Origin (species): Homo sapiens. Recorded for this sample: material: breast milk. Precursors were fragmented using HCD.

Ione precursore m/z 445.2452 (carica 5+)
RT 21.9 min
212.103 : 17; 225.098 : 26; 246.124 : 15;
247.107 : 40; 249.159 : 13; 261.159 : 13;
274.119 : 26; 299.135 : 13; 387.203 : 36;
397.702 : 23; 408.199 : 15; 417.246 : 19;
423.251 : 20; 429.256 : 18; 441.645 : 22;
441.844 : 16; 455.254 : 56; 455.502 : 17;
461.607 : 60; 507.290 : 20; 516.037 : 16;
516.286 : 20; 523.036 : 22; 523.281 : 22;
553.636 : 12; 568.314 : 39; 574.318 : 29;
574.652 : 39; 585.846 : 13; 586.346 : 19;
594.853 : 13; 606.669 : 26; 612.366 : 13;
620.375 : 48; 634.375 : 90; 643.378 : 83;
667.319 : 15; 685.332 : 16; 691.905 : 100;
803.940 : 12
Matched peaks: 594.853: y10++ | 643.378: y11++ +P | 429.256: y11+++ | 691.905: y12++ +P | 461.607: y12+++ | 507.290: y13+++ +H | 574.318: y15+++ +NS | 606.669: y16+++ +P | 585.846: y10-H2O++ | 634.375: y11-H2O++ | 274.119: b2-H2O+ | 387.203: b3-H2O+ | 685.332: b6-H2O+ | 441.645: parent-H2O^5 | 441.844: parent-NH3^5 | 212.103: internal PN | 225.098: internal SH | 299.135: internal PNS | 574.652: y15+++ isotope | 586.346: y10-H2O++ isotope
ID: QYLPNSHPPTVVRRPNLHP (confidence 0.90)
PTMs: none
Theoretical neutral mass: 2221.1869 Da
Matched intensity: 60%
Bond coverage: 6 of 18
Source protein: Kappa-casein (CSN3, P07498)
Measured neutral mass: 2221.190 Da
Order not fixed by the main ion series: Q1-L3, N5-S6, T10-P19